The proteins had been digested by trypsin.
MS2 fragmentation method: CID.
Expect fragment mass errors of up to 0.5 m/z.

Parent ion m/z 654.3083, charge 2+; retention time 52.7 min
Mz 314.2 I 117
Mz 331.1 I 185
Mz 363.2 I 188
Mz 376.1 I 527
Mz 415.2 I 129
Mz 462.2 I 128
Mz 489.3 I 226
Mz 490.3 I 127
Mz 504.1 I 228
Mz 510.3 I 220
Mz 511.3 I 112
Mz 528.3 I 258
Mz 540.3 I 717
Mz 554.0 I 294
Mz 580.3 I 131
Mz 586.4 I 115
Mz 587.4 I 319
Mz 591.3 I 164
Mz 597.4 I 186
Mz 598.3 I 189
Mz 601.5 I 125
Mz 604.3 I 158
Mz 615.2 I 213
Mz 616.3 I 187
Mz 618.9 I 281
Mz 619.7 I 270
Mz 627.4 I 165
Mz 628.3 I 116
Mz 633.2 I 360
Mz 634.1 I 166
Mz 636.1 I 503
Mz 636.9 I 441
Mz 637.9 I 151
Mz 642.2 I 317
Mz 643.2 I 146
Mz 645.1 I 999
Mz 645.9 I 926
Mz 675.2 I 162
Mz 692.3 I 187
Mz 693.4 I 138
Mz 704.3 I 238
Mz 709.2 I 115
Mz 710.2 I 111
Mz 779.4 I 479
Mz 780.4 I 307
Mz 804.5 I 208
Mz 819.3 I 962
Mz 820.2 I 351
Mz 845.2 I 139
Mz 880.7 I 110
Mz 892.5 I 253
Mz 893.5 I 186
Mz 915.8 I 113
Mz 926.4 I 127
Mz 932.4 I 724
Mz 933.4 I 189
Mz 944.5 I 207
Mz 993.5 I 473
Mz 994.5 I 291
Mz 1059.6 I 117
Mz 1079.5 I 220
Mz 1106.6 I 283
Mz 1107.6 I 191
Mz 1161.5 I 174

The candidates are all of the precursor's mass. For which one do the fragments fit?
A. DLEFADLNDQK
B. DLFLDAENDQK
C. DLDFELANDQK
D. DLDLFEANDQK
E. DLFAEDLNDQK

B
Match counts for b and y ions: 5 for A, 13 for B, 5 for C, 7 for D and 7 for E.

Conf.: 99%
Fragment assignments: p-H2O^2+ at 645.1, y7 at 819.3, y8 at 932.4, y9^2+ at 540.3, b3 at 376.1, y5 at 633.2, y7 iso1 at 820.2, y6 at 704.3, y4 at 504.1, b4 at 489.3, y9 at 1079.5, b7 at 804.5, y8 iso1 at 933.4, b10 at 1161.5, y5 iso1 at 634.1, b6 at 675.2, b5 at 604.3